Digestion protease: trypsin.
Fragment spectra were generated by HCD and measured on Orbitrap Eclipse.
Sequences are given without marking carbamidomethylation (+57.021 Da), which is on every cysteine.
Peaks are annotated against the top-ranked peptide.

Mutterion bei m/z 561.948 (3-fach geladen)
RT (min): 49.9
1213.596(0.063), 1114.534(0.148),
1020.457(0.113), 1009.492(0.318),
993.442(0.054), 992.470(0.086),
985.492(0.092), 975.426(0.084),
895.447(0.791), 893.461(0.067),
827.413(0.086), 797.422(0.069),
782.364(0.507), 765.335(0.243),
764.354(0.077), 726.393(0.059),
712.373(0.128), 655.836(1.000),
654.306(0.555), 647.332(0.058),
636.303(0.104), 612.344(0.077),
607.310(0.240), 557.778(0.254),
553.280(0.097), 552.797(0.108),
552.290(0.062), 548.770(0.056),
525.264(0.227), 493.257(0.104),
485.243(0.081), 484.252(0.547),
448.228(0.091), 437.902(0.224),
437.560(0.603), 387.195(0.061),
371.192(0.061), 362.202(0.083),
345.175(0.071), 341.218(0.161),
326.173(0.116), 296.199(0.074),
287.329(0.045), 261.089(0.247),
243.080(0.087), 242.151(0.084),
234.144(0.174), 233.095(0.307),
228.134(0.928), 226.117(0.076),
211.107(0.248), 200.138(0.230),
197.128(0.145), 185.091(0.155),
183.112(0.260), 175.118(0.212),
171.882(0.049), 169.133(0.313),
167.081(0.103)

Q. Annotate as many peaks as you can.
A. 175.118 [y1 +R], 387.195 [y3 +PD], 484.252 [y4 +P], 612.344 [y5 +K], 726.393 [y6 +N], 797.422 [y7 +A], 985.492 [y9 +ST], 493.257 [y9^2], 1114.534 [y10 +E], 557.778 [y10^2], 1213.596 [y11 +V], 607.310 [y11^2], 655.836 [y12^2 +P], 437.560 [y12^3], 712.373 [y13^2 +L], 261.089 [b2 +EM], 548.770 [y10-18^2], 647.332 [y12-17^2], 243.080 [b2-18], 552.290 [b5-18], 233.095 [a2]

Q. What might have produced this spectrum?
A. EMLPVESTANKPPDR - firm